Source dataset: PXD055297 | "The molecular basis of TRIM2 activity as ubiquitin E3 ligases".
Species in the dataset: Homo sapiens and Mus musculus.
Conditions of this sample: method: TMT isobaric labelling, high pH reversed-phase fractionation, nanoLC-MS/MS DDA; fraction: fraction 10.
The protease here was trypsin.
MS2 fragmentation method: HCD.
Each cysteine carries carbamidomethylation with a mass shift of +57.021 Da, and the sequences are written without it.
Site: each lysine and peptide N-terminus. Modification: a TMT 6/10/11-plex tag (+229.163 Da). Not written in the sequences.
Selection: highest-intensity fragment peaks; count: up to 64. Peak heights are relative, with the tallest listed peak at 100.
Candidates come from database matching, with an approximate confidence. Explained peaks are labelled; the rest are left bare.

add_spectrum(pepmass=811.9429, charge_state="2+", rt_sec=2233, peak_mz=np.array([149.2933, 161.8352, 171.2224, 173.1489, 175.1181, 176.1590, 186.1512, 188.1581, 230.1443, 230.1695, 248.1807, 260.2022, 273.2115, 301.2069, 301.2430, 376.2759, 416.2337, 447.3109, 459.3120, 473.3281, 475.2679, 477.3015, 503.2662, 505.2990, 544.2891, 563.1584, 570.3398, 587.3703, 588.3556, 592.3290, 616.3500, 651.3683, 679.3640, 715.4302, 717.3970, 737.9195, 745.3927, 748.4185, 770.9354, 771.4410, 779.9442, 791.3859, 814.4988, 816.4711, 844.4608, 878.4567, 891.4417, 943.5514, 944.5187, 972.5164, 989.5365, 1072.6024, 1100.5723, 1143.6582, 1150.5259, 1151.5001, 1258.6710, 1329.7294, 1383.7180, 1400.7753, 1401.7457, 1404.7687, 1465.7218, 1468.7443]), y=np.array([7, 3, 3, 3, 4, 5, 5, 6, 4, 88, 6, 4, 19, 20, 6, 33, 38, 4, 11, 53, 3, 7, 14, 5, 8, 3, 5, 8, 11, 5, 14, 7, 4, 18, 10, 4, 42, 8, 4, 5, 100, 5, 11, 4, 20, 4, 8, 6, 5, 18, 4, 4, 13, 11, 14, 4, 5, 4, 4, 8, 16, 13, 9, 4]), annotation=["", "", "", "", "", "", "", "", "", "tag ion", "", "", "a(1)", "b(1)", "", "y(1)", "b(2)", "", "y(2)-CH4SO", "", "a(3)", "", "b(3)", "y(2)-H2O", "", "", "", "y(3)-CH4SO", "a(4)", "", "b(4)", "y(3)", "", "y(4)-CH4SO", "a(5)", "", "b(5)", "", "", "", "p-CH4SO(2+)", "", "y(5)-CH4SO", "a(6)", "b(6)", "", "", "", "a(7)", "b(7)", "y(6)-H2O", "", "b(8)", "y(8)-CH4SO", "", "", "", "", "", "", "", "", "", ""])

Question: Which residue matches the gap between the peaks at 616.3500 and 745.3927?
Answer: The difference is 129.0427, which corresponds to glutamate (E), residue mass 129.0426.

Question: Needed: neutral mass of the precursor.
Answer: 1621.871 Da; that is (m/z − 1.00728) times 2.

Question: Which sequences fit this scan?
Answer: ADSLEVQQM(+15.99)K
Confidence: secure

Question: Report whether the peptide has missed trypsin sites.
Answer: No site was missed.

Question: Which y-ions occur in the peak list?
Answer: y1 and y3.